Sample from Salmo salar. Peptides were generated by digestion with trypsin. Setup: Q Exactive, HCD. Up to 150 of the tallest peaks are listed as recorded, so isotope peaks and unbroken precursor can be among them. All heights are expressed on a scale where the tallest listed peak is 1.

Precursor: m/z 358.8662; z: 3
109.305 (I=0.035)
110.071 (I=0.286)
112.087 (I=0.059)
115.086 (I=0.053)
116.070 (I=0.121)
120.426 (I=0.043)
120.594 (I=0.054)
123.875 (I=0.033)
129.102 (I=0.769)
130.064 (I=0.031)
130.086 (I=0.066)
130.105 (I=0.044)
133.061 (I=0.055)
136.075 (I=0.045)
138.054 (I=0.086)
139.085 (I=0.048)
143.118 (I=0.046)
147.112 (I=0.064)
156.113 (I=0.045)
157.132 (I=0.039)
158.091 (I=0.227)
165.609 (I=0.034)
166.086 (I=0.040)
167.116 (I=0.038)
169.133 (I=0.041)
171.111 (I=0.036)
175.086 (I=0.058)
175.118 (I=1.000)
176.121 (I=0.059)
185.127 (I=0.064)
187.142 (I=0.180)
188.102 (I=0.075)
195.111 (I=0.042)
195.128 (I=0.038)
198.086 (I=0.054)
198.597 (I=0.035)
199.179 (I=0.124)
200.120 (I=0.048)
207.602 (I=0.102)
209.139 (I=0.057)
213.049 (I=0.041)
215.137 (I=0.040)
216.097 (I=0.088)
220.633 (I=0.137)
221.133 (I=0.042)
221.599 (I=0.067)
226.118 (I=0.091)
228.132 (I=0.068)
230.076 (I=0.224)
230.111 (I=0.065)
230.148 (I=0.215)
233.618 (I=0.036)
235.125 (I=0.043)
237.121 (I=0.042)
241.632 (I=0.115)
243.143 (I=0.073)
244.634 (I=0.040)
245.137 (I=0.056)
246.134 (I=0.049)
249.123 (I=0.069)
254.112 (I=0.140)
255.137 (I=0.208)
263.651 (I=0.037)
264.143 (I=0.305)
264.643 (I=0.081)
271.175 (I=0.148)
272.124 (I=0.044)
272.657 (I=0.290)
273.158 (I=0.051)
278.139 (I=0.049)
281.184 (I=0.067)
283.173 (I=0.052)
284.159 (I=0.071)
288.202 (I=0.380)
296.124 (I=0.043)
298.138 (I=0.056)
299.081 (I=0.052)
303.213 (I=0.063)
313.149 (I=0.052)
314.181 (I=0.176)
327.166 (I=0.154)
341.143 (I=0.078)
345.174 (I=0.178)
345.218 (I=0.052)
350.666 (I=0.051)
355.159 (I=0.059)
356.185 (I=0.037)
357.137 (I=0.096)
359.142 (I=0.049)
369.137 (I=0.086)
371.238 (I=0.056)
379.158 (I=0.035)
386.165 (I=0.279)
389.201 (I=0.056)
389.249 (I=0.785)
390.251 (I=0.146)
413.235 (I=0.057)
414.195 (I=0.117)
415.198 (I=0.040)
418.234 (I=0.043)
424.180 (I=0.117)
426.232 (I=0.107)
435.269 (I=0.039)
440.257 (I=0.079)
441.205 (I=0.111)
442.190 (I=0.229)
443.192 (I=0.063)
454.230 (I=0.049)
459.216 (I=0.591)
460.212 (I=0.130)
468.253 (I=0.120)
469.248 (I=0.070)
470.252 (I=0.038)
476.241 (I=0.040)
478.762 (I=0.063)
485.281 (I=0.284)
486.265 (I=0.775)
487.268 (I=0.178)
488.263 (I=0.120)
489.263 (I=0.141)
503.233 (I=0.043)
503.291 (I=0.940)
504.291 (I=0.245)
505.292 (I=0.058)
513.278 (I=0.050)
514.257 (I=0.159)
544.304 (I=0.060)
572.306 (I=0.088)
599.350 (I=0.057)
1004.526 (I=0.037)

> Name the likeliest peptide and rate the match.
1. TKDNINTLR	very strong

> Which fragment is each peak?
175.118: y1 | 503.291: y4 | 389.249: y3 | 486.265: y4-NH3 | 459.216: b4 | 288.202: y2 | 485.281: y4-H2O | 504.291: y4 isotope | 442.190: b4-NH3 | 158.091: y1-NH3 | 230.076: int(DN) | 230.148: b2 | 187.142: int(TL-CO) | 487.268: y4-NH3 isotope | 345.174: b3 | 327.166: b3-H2O | 271.175: y2-NH3 | 390.251: y3 isotope | 441.205: b4-H2O | 216.097: int(NT) | 572.306: b5 | 188.102: int(NT-CO) | 243.143: y4-H2O++ | 228.132: int(NI) | 221.599: b4-NH3++ | 230.111: b4++ | 443.192: b4-NH3 isotope | 478.762: y8-NH3++ | 544.304: a5 | 112.087: imm R-NH3 | 176.121: y1 isotope | 505.292: y4 2nd isotope | 599.350: y5-NH3 | 371.238: y3-H2O | 198.086: int(NT-H2O) | 278.139: b5-NH3++ | 215.137: int(TL) | 195.128: y3++